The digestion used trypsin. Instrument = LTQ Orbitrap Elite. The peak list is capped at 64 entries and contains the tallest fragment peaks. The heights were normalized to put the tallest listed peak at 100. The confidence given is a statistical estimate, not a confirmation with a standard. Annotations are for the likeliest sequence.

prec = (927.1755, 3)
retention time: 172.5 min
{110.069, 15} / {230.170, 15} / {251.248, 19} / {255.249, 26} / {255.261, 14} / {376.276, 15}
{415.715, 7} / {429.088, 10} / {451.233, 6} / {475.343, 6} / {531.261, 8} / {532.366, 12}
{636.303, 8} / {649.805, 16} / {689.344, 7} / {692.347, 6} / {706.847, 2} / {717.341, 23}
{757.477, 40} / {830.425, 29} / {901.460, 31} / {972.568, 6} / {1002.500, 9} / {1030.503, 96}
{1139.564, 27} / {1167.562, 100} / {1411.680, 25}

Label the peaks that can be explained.
376.276 y1+ | 475.343 y2+ | 532.366 y3+ | 757.477 y5+ | 972.568 y7+ | 531.261 b3+ | 717.341 b4+ | 830.425 b5+ | 901.460 b6+ | 1030.503 b7+ | 1167.562 b8+ | 649.805 b9++ | 1411.680 b10+ | 689.344 a4+ | 1139.564 a8+ | 451.233 internal LAEH | 110.069 immonium H | 230.170 cleaved tag

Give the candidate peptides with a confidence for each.
1. [TMT6plex]-DEGWLAEHMLILGITNPQGVK[TMT6plex], probability 90%

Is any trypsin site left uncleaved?
There are none.